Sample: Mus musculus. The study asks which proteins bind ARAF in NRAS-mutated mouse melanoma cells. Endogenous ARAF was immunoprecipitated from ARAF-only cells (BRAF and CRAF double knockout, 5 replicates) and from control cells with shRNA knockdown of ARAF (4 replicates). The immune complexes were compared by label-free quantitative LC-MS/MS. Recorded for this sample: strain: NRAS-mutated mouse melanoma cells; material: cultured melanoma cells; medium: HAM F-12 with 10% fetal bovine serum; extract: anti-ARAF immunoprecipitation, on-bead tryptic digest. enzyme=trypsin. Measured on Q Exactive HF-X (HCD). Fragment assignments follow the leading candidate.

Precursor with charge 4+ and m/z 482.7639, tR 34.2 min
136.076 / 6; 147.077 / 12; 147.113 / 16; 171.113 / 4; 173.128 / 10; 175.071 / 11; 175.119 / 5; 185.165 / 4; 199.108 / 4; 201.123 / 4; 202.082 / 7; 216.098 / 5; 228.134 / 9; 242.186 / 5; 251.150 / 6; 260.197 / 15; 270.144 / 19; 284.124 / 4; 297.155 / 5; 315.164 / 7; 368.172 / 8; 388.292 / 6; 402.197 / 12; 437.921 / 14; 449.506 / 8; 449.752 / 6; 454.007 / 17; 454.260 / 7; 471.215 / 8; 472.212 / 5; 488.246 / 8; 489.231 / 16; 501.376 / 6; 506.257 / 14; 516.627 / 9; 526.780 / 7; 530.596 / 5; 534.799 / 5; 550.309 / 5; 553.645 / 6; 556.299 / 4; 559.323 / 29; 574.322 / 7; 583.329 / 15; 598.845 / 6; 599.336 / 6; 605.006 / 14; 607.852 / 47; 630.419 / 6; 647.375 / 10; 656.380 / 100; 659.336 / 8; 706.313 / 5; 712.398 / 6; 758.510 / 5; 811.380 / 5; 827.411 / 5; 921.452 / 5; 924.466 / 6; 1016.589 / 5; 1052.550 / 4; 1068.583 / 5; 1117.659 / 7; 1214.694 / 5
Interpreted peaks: 147.11 (y1 +K) | 260.20 (y2 +L) | 388.29 (y3 +K) | 501.38 (y4 +I) | 630.42 (y5 +E) | 758.51 (y6 +K) | 1016.59 (y8 +EE) | 559.32 (y9++ +T) | 1214.69 (y10 +P) | 607.85 (y10++) | 656.38 (y11++ +P) | 437.92 (y11+++) | 175.07 (b2 +SS) | 402.20 (b4 +LN) | 489.23 (b5 +S) | 242.19 (y2-H2O) | 598.85 (y10-H2O++) | 599.34 (y10-NH3++) | 647.38 (y11-H2O++) | 270.14 (b3-H2O) | 471.22 (b5-H2O) | 147.08 (a2) | 171.11 (internal PT-CO) | 173.13 (internal SL-CO) | 199.11 (internal PT) | 201.12 (internal SL) | 202.08 (internal NS) | 216.10 (internal SQ) | 228.13 (internal LN) | 297.16 (internal SLN-H2O) | 315.16 (internal SLN)
Peptide matches: {"SSLNSQPPTEEKEIKLK": "99%"}
PTMs: none
Elemental formula: C83H142N22O30
Mass error: +0.1 ppm
Cleavages seen: 13 of 16
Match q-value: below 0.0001
Taxon: Mus musculus
Measured neutral mass: 1927.026 Da
Order not shown by the fragments: L3-N4